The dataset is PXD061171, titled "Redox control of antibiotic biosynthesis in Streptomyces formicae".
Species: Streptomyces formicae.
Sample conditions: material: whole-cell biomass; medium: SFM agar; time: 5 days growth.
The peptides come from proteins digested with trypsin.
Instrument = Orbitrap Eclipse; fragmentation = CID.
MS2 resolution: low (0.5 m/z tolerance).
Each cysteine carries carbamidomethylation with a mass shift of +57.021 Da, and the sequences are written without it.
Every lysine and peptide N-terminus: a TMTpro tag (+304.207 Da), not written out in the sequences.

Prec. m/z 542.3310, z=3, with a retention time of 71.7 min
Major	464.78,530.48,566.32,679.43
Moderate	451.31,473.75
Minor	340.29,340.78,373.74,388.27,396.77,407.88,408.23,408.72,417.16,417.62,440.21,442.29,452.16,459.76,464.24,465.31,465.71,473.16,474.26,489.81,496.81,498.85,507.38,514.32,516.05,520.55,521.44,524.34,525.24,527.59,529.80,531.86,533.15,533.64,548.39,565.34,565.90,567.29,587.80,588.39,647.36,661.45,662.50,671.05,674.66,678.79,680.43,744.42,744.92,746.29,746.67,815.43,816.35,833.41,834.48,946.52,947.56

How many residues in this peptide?
9 residues in total.

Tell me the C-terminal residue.
K, lysine.

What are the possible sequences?
NVEVSIIDK
Confidence: very strong

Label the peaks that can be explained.
451.31  y(1)
566.32  y(2)
679.43  y(3)
340.29  y(3)++
396.77  y(4)++
489.81  y(6)++
746.29  b(4)
833.41  b(5)
417.16  b(5)++
946.52  b(6)
473.75  b(6)++
530.48  b(7)++
587.80  b(8)++
661.45  y(3)-H2O
815.43  b(5)-H2O
408.23  b(5)-H2O++
464.78  b(6)-H2O++
452.16  y(1) iso1
567.29  y(2) iso1
662.50  y(3)-H2O iso1
680.43  y(3) iso1
816.35  b(5)-H2O iso1
834.48  b(5) iso1
947.56  b(6) iso1

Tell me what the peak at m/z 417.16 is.
The ion observed at m/z 417.16 is b(5)++. It represents the first 5 residues (NVEVS), charge 2+.